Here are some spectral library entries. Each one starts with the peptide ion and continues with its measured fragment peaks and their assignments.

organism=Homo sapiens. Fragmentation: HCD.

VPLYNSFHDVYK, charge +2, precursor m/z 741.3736
110.071 98 [imm. H]
120.081 89 [imm. F]
126.055 23
129.102 539 [y1-H2O]
130.086 144 [y1-NH3]
136.076 241 [imm. Y]
143.118 56
147.113 332 [y1]
169.133 343 [a2]
175.119 56
183.149 548 [PL-CO internal]
186.124 23
197.110 23
197.128 625 [b2]
211.144 463 [PL internal]
239.151 78
240.134 71
249.159 51 [LY-CO internal]
253.092 23 [HD internal]
257.161 53
258.107 41
262.140 23
263.140 22 [VY internal]
277.154 22 [LY internal]
278.112 25 [YN internal]
292.166 71 [y2-H2O]
299.062 47
310.176 411 [y2]
310.212 170 [b3]
352.159 38 [HDV internal]
371.194 22
374.207 172 [PLY internal]
386.203 63
409.243 158 [y3]
445.284 84 [a4]
473.276 49 [b4]
487.194 24 [SFHD internal]
487.721 200
488.248 98 [PLYN internal]
499.288 54
522.292 23
524.271 143 [y4]
537.255 332 [b9²⁺]
538.252 24
572.350 46
572.789 77
586.261 25
586.775 176 [y9²⁺]
597.371 24
601.234 74
604.794 25
635.382 36
643.314 174 [y10²⁺]
661.328 170 [y5]
673.401 106
679.889 42
682.831 58 [y11-H2O²⁺]
683.332 118 [y11-NH3²⁺]
688.399 345
691.839 999 [y11²⁺]
700.303 70
712.397 110
732.380 49
732.873 97
764.300 112
808.396 107 [y6]
835.376 45
836.468 169
837.454 67
849.421 73
850.413 42
863.368 178
877.386 77
895.432 235 [y7]
962.508 75
963.492 22
974.440 99
976.446 93
983.532 276
992.451 42 [y8-NH3]
1009.473 443 [y8]
1026.430 60
1045.507 23 [a9]
1073.502 192 [b9]
1096.619 132
1139.501 46
1154.534 35 [y9-H2O]
1155.513 48 [y9-NH3]
1172.541 731 [y9]
1189.612 22
1190.611 45
1225.656 227
1227.641 25
1236.550 45
1237.579 24
1285.620 363 [y10]
1335.649 23
1336.675 49
1353.722 123
1382.682 93 [y11]
Certainty: 0.99

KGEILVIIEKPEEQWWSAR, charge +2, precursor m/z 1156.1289
159.093 26 [imm. W]
164.240 17
172.601 16
175.120 58 [y1]
182.642 17
183.149 23
214.099 21
215.138 24
269.161 26
282.985 26
300.157 45 [GEI internal]
300.955 24
304.161 33
315.166 40 [b3]
333.191 27 [y3]
341.218 55
358.820 23
367.238 29
371.171 28
400.255 46 [a4]
428.248 200 [b4]
454.298 29
455.291 34
456.259 45
484.255 37
513.341 110 [a5]
519.271 48 [y4]
527.319 50
541.335 277 [b5]
595.394 32
612.412 197 [a6]
613.406 26
640.403 601 [b6]
654.419 47
694.402 52
705.349 30 [y5]
725.494 122 [a7]
753.486 502 [b7]
776.356 115
808.879 103
833.411 45 [y6]
834.410 49
836.822 33
848.917 33
866.568 326 [b8]
882.541 59
916.475 32
962.449 53 [y7]
995.617 225 [b9]
999.040 35 [y16²⁺]
1021.492 38
1041.545 55
1042.018 35
1064.589 35
1084.555 40
1092.103 46
1123.708 291 [b10]
1147.102 52 [p-H2O²⁺]
1147.585 188
1152.056 39
1179.538 37
1183.644 147
1188.540 999 [y9]
1292.589 93
1316.639 460 [y10]
1445.681 559 [y11]
1535.734 50
1558.759 648 [y12]
1560.812 103
1616.737 212
1617.765 143
1623.894 56
1671.847 797 [y13]
1673.877 172
1770.891 244 [y14]
1826.898 137
1827.865 189
1828.902 48
1856.877 49
1884.024 110 [y15]
1885.003 158
Certainty: 0.99

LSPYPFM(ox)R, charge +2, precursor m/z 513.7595
120.081 34 [imm. F]
125.108 16
129.103 13
136.076 95 [imm. Y]
147.113 15
155.118 26
157.097 24 [SP-CO internal]
157.134 48
167.082 31 [SP-H2O internal]
173.129 155 [a2]
175.087 14
175.119 36 [y1]
185.093 23 [SP internal]
185.129 18
195.077 17
201.124 103 [b2]
233.129 669 [PY-CO internal]
251.642 20 [y4-CH4SO²⁺]
261.124 278 [PY internal]
280.165 17 [b3-H2O]
283.642 132 [y4²⁺]
348.156 21 [SPY internal]
365.174 50 [y5²⁺]
381.701 22 [y6-CH4SO²⁺]
413.700 230 [y6²⁺]
433.246 12
457.214 21 [y7²⁺]
457.716 21 [y7²⁺ isotope]
469.222 34 [y3]
472.325 15
475.254 20
485.254 22
502.278 470 [y4-CH4SO]
549.251 22 [y4-NH3]
566.277 999 [y4]
665.341 83 [y5-CH4SO]
697.433 29
715.412 26
729.340 135 [y5]
762.394 281 [y6-CH4SO]
826.393 209 [y6]
844.455 74
849.424 14 [y7-CH4SO]
859.413 12
913.424 21 [y7]
Certainty: 0.99

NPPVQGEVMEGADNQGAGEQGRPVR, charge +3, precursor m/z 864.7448
101.071 39 [imm. Q]
110.072 97
125.071 47
129.102 46
153.077 44
167.082 34
169.134 132 [PV-CO internal]
175.119 263 [y1]
181.072 48
184.108 356 [a2]
185.165 112
195.076 38 [b2-NH3]
197.129 85 [PV internal]
212.103 159 [b2]
213.160 58
221.496 63
239.114 42
250.119 112
288.203 292
291.146 41 [b3-H2O]
292.129 92 [b3-NH3]
294.182 51 [PPV internal]
309.156 88 [b3]
325.187 87 [PVQ internal]
349.186 33
356.714 33 [y6²⁺]
371.241 59 [y3]
374.171 32
391.198 47 [b4-NH3]
408.224 63 [b4]
422.240 33 [PPVQ internal]
478.279 69
502.228 45
511.253 55 [PVQGE internal]
519.257 38 [b5-NH3]
536.283 57 [b5]
590.293 68
634.826 279 [y12²⁺]
644.298 54
712.421 33 [y6]
714.829 49
721.340 40
723.003 41
723.339 59
756.369 158 [y15²⁺]
765.372 76
779.404 74
788.706 41
794.380 152 [y23³⁺]
820.893 92 [y16²⁺]
821.057 75
821.396 154 [y16²⁺ isotope]
822.427 37
826.731 962 [y24³⁺]
833.881 99
835.422 38
842.886 215
844.407 37
846.872 49
847.370 72
847.858 40
853.394 179
855.874 77
855.938 42
856.433 333
858.745 65 [p-H2O³⁺]
859.074 119 [p-NH3³⁺]
879.435 43
886.412 211 [y17²⁺]
908.446 107
927.391 47
935.945 208 [y18²⁺]
950.466 46
965.004 34
984.909 46
1000.466 94 [y19²⁺]
1019.455 33
1019.966 49 [y20-H2O²⁺]
1020.468 80 [y20-NH3²⁺]
1028.977 674 [y20²⁺]
1083.997 61 [y21-H2O²⁺]
1084.496 268 [y21-NH3²⁺]
1091.513 117
1093.007 368 [y21²⁺]
1113.485 43
1125.528 45
1142.547 217 [y22²⁺]
1179.561 35
1182.061 37 [y23-H2O²⁺]
1182.557 98 [y23-NH3²⁺]
1191.068 999 [y23²⁺]
1210.544 35
1268.651 64 [y12]
1291.592 32
1389.640 33
1441.672 162
1446.669 65
1447.655 38
1547.721 38
1554.756 33
Certainty: 0.99

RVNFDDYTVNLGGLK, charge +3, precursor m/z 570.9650
120.081 265 [b2-NH3²⁺]
129.102 115 [y1-H2O]
130.086 79 [y1-NH3]
136.076 550 [imm. Y]
143.118 100 [LG-CO internal]
147.113 127 [y1]
149.023 56
159.092 20
159.113 41 [y3²⁺]
171.113 112 [LG internal]
173.128 125 [TV-CO internal]
175.119 20
183.149 18
187.108 18
199.181 264
200.140 37 [NL-CO internal]
201.124 57 [TV internal]
204.134 63
213.086 19
214.118 28 [VN internal]
215.138 30
227.175 138
228.135 50 [NL internal]
231.061 34 [DD internal]
251.102 39
256.144 65
256.176 40 [b2]
260.196 37 [y2]
284.139 66
284.198 36
317.220 59 [y3]
318.181 33
341.183 19
342.178 53 [NLGG internal]
359.192 292
370.220 131 [b3]
374.240 177 [y4]
376.150 19
380.690 17
403.746 43
427.267 31
429.217 752
432.247 19
445.253 59
454.248 43
485.758 19
487.324 152 [y5]
489.293 50 [a4]
497.224 40 [b8-H2O²⁺]
506.232 56 [b8²⁺]
517.285 108 [b4]
523.758 27
532.761 87
543.314 30
545.331 39
560.344 18
564.961 43 [p-H2O³⁺]
565.289 35 [p-NH3³⁺]
574.295 178
584.343 82 [y6-NH3]
595.308 49
601.367 543 [y6]
612.337 32
615.289 54 [b5-NH3]
625.853 218
632.314 167 [b5]
656.399 50
675.358 59
681.371 115
682.383 34
690.877 34
692.399 71
700.434 398 [y7]
706.339 33
724.355 18
730.317 56 [b6-NH3]
747.340 999 [b6]
760.373 172
769.481 45
801.482 370 [y8]
806.487 45
819.417 30
833.464 28
842.382 42
857.426 859
862.503 65
890.462 52
893.525 18
908.472 18
910.404 246 [b7]
919.576 18
964.551 35 [y9]
967.429 47
983.469 33
993.439 157 [b8-H2O]
1003.545 40
1011.447 125 [b8]
1021.565 37
1079.571 28 [y10]
1153.648 19
Certainty: 0.99

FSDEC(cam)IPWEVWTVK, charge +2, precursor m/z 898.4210
129.103 40 [y1-H2O]
130.087 13 [y1-NH3]
133.044 16 [imm. C(cam)]
136.076 29
143.761 11
147.113 28 [y1]
159.092 31 [imm. W]
178.728 13
201.124 17 [TV internal]
203.066 23 [SD internal]
207.113 25 [a2]
230.077 19
234.452 13
235.108 42 [b2]
245.077 42 [DE internal]
246.181 16 [y2]
274.122 18 [C(cam)I internal]
284.138 24 [PW internal]
290.079 40 [EC(cam) internal]
291.076 15
296.159 14
312.153 22
313.152 19
314.099 32
332.114 91
347.228 38 [y3]
350.135 120 [b3]
373.264 22
385.155 18
401.126 31
405.107 86 [DEC(cam) internal]
413.182 153 [PWE internal]
444.282 68
451.184 37 [a4]
461.164 22 [b4-H2O]
479.176 92 [b4]
492.141 68 [SDEC(cam) internal]
496.205 28
512.252 173 [PWEV internal]
522.773 24 [y8²⁺]
533.308 173 [y4]
547.233 27
548.197 32
632.375 109 [y5]
639.208 80 [b5]
642.327 25
670.333 42
694.346 34
698.330 88 [PWEVW internal]
716.342 26
740.864 22
752.301 22
761.416 27 [y6]
781.370 72 [y12²⁺]
799.383 74
880.432 36
881.439 37
947.497 38 [y7]
1044.551 999 [y8]
1157.631 107 [y9]
1317.677 36
1318.656 61
Certainty: 0.99